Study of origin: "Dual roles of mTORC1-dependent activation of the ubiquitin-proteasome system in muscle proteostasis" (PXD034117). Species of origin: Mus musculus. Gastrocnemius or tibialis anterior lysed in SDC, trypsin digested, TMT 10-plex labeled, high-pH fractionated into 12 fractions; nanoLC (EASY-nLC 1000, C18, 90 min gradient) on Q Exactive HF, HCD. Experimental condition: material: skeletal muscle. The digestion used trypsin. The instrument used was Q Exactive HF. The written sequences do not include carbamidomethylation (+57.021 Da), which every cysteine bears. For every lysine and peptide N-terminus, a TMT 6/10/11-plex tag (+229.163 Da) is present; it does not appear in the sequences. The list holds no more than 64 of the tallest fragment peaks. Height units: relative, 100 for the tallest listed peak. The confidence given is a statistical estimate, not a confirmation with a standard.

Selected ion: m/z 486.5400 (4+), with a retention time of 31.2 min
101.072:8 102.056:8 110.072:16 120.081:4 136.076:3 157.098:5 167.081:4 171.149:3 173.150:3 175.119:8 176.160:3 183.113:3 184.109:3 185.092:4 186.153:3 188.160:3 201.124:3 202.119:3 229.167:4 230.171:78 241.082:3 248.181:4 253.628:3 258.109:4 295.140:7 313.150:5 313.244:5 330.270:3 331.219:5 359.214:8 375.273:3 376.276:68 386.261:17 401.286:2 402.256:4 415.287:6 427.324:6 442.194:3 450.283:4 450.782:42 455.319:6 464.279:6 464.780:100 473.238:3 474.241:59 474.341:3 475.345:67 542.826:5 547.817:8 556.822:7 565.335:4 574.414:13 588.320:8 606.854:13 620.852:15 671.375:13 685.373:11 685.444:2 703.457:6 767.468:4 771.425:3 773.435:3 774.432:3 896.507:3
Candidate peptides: {"EDPKPSQEVVK": 0.90}
Monoisotopic mass: 1942.1344 Da | Organism: Mus musculus | Order taken from the database: P3-K4, P5-S6
Labelled peaks:
immonium Q	101.072
immonium E	102.056
internal PS-CO	157.098
internal PS-H2O	167.081
internal PS	185.092
cleaved tag	230.171
internal QE	258.109
internal PSQ-H2O	295.140
internal PSQ	313.150
a1+	331.219
b1+	359.214
y1+	376.276
internal PK-CO	427.324
internal PSQE	442.194
internal PK	455.319
b4++	464.780
b2+	474.241
y2+	475.345
b6-H2O++	547.817
b6++	556.822
y3+	574.414
b7++	620.852
b8++	685.373
y4-H2O+	685.444
y4+	703.457
internal PKPSQ	767.468
internal PKPSQE	896.507